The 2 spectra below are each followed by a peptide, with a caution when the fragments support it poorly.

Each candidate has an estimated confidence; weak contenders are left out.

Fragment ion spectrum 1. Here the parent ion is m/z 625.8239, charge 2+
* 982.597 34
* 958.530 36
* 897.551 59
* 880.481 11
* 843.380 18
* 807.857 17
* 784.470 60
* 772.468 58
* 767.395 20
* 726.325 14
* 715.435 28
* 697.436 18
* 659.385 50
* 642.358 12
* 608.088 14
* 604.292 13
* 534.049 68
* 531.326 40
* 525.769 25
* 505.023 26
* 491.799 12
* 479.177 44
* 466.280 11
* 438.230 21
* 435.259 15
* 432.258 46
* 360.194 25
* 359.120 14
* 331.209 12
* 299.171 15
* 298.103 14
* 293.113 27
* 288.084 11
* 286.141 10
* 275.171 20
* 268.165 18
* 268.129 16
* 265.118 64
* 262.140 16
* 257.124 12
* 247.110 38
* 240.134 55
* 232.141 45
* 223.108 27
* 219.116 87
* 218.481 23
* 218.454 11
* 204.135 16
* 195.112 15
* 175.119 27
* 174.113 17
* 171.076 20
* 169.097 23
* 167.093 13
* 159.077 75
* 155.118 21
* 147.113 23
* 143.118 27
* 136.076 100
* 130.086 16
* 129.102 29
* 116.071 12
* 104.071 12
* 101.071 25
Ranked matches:
1. YEE(cam)LQVTVGR: 90%
Backbone bonds with an ion: 8 of 9 | Source protein: Keratin, type II cytoskeletal 2 epidermal (KRT2, P35908) | Taxon: Homo sapiens | Residues the ladder does not order: Y1-E2
Assignments: immonium Q 101.071, immonium Y 136.076, y1 175.119, y2 232.141, a2 265.118, b2 293.113, y3 331.209, y4 432.258, b3 479.177, y5 531.326, y6-NH3 642.358, y6 659.385, y7 772.468, y8 958.530

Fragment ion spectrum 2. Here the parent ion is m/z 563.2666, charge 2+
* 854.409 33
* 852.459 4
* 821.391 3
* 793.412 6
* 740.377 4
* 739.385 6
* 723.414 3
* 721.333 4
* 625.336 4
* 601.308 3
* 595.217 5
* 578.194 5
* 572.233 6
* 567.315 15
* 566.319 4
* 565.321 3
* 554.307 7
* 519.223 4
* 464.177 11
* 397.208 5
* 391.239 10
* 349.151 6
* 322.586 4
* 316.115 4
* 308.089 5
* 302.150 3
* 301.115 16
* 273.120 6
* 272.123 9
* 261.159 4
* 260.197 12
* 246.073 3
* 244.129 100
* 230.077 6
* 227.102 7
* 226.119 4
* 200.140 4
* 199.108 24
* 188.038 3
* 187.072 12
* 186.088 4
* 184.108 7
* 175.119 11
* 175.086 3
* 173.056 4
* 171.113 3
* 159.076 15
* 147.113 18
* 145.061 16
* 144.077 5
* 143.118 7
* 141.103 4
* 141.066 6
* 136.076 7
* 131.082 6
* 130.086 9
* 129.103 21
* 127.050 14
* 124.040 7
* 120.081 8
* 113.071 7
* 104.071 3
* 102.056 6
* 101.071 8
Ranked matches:
1. (cam)-DVDNAYMIK: 70%
2. D(cam)VDNAYMIK: 20%
Source protein: Keratin, type II cytoskeletal 2 epidermal (KRT2, P35908) | Taxon: Homo sapiens
Assignments (top candidate): y1-H2O 129.103, y1-NH3 130.086, immonium Y 136.076, a1 145.061, y1 147.113, b1 173.056, int NA 186.088, int DN 230.077, a2 244.129, y2 260.197, b2 272.123, int DNA 301.115, int NAY 349.151, y3 391.239, int DNAY 464.177, y4 554.307, b5 572.233, y5 625.336, y6 739.385, y7 854.409

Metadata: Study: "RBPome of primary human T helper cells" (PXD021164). Source species: Homo sapiens. Protein digestion was performed with trypsin. Acquisition: HCD on Q Exactive HF.